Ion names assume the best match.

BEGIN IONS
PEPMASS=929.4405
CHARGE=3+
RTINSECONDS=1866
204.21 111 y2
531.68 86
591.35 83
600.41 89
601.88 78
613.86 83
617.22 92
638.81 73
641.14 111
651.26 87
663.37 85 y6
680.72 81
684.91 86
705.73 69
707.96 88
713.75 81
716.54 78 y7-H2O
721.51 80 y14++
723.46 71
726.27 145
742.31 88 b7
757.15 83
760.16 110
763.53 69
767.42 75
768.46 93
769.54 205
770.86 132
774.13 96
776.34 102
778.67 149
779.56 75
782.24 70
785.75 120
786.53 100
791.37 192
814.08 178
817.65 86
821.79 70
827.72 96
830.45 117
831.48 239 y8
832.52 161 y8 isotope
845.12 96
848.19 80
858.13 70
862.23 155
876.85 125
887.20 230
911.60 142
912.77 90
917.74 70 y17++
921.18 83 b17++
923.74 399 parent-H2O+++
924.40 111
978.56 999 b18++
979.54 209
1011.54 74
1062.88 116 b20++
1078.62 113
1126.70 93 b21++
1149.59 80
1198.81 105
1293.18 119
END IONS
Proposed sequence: GIDENGRPIYDDANRPGDPAKSEDGK
Reliability: 0.90
Mods: none | Formula: C115H180N36O45 | Theoretical neutral mass: 2785.2903 Da | Intensity explained: 32% | Bonds covered: 8 of 25 | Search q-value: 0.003 | Neutral mass: 2785.300 Da

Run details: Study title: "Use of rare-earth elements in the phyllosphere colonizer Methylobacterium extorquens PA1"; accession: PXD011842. Taxonomy: Methylorubrum extorquens PA1. Sample conditions: strain: PA1; material: bacterial cells; setting: in planta (Arabidopsis thaliana phyllosphere). Proteins were digested with trypsin. The instrument in this experiment was Orbitrap Fusion; ions were fragmented by HCD. The fragment scans are low resolution (about ±0.5 m/z).